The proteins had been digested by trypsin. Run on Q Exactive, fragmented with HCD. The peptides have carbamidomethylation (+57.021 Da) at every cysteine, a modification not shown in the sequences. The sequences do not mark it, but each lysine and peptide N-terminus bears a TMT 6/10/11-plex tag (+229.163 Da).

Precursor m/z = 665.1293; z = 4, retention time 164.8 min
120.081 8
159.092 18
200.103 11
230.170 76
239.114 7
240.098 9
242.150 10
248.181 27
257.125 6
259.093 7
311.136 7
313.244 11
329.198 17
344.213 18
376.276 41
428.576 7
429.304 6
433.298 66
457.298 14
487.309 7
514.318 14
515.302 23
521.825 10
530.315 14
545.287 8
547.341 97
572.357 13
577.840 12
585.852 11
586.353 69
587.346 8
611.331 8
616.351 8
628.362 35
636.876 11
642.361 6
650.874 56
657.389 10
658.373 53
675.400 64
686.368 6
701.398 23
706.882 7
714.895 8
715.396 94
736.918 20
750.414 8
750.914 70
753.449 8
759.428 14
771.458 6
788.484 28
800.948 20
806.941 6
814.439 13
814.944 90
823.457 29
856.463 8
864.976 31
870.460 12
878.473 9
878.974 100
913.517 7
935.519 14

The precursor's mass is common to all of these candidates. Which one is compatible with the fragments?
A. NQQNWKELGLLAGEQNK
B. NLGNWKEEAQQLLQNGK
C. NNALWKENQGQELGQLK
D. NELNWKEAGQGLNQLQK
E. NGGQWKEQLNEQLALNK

B

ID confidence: near certain, 99%
Annotation:
- immonium W, 159.09
- int(AQ), 200.10
- intact tag, 230.17
- int(QL), 242.15
- int(QQ), 257.13
- int(EE), 259.09
- b1, 344.21
- y1, 376.28
- a2, 429.30
- y2, 433.30
- b2, 457.30
- int(KE), 487.31
- b3, 514.32
- y3-NH3, 530.32
- y3, 547.34
- b6-NH3²⁺, 577.84
- b6²⁺, 586.35
- b4-NH3, 611.33
- int(KEE), 616.35
- b4, 628.36
- b7-NH3²⁺, 642.36
- b7²⁺, 650.87
- y4-H2O, 657.39
- y4-NH3, 658.37
- y4, 675.40
- b8-NH3²⁺, 706.88
- b8²⁺, 715.40
- b9²⁺, 750.91
- y5-NH3, 771.46
- y5, 788.48
- b5, 814.44
- b10²⁺, 814.94
- b11-NH3²⁺, 870.46
- b11²⁺, 878.97
- b12²⁺, 935.52